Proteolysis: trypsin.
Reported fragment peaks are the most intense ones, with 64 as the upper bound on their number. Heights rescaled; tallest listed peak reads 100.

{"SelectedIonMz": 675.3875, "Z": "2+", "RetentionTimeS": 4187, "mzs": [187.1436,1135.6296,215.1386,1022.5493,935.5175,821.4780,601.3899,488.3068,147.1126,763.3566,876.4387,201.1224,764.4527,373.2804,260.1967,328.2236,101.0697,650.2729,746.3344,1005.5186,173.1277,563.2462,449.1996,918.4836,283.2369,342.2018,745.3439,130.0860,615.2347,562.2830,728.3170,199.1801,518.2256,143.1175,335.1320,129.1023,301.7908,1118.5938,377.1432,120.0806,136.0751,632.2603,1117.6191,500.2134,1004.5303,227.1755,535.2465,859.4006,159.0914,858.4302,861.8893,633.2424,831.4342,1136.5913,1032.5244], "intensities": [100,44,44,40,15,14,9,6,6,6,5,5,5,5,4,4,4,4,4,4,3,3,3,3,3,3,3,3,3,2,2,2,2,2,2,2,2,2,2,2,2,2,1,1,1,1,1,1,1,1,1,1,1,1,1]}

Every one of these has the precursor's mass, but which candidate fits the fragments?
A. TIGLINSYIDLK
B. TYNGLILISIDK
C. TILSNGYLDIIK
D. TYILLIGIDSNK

Candidate C.

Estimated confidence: 0.99
Fragment annotation: 187.1436 [a2], 1135.6296 [y10], 215.1386 [b2], 1022.5493 [y9], 935.5175 [y8], 821.4780 [y7], 601.3899 [y5], 488.3068 [y4], 147.1126 [y1], 201.1224 [internal LS], 764.4527 [y6], 373.2804 [y3], 260.1967 [y2], 328.2236 [b3], 1005.5186 [y9-NH3], 173.1277 [internal LS-CO], 449.1996 [internal GYLD], 918.4836 [y8-NH3], 342.2018 [internal LDI], 130.0860 [y1-NH3], 199.1801 [internal IL-CO], 335.1320 [internal NGY], 129.1023 [y1-H2O], 136.0751 [imm Y], 1117.6191 [y10-H2O], 1004.5303 [y9-H2O], 227.1755 [internal IL]